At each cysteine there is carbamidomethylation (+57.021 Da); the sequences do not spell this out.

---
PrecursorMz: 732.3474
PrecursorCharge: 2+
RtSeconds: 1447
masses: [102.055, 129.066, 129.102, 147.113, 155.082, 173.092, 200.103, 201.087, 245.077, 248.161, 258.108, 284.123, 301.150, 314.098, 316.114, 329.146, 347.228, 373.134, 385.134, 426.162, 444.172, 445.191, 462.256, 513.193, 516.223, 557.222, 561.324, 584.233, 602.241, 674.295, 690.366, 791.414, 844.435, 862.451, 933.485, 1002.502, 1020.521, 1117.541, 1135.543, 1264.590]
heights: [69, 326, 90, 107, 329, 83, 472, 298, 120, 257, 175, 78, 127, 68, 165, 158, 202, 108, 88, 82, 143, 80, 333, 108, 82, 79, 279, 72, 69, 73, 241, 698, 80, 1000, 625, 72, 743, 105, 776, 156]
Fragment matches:
147.113	y1 +K
248.161	y2 +T
347.228	y3 +V
462.256	y4 +D
561.324	y5 +V
690.366	y6 +E
791.414	y7 +T
862.451	y8 +A
933.485	y9 +A
1020.521	y10 +S
1135.543	y11 +D
1264.590	y12 +E
129.066	b2 +AG
200.103	b3 +A
329.146	b4 +E
444.172	b5 +D
602.241	b7 +SA
129.102	y1-H2O
844.435	y8-H2O
1002.502	y10-H2O
1117.541	y11-H2O
426.162	b5-H2O
513.193	b6-H2O
584.233	b7-H2O
301.150	a4
155.082	int AT-H2O
173.092	int AT
201.087	int AE
245.077	int ED
258.108	int GAE
316.114	int AED
373.134	int GAED
445.191	int TEVD
102.055	imm E
Candidate sequences:
1. AGAEDSAATEVDVTK, almost certain, 99%
PTMs: none | Formula: C59H98N16O27 | Theoretical neutral mass: 1462.6787 Da | Matched intensity: 95% | Cleavages seen: 13 of 14 | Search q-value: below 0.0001 | Protein match: Large ribosomal subunit protein uL3 (SMACR_04198, A0A8S8ZHN6) | Location: 289-303 | Order taken from the database: A1-G2

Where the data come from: The sample analysed here came from Sordaria macrospora. Sample conditions: strain: R19027 (wild type); genotype: wild type; genome: PRJNA391581; material: mycelium; time: 7 days; medium: BMM liquid medium; method: trypsin digestion, pH 8. The sample was digested using trypsin.